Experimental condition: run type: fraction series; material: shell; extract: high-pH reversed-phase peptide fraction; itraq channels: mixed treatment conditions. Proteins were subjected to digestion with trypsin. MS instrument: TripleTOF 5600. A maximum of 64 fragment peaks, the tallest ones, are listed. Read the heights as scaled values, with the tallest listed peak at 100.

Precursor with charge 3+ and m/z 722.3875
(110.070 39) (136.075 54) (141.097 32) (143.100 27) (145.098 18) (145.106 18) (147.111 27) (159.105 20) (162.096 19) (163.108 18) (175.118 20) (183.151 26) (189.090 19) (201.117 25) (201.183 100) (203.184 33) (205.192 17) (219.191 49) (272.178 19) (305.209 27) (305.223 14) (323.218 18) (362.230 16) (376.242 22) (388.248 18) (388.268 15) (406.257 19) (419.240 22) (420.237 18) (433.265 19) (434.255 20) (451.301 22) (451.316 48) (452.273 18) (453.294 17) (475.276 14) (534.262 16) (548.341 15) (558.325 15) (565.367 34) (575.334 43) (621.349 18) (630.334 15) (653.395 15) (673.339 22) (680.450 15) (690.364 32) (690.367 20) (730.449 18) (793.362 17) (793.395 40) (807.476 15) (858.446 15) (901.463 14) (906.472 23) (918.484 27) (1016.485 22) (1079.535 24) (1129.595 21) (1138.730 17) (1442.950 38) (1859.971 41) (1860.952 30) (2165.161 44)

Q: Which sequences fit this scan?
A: {"(itraq8)-TSQGDILIDIDDRFPR": "99%"}

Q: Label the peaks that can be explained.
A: 175.118 -> y_1 | 305.209 -> tag ion | 406.257 -> b_1 | 419.240 -> y_3 | 475.276 -> b_2-18 | 558.325 -> y_4-17 | 575.334 -> y_4 | 621.349 -> b_3 | 630.334 -> y_10^2 | 673.339 -> y_5-17 | 690.367 -> y_5 | 793.395 -> b_5 | 901.463 -> y_7-17 | 906.472 -> b_6 | 918.484 -> y_7 | 1016.485 -> y_8-17

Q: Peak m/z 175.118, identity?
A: For m/z 175.118, the assignment is y_1: the last residue (R), charge 1+.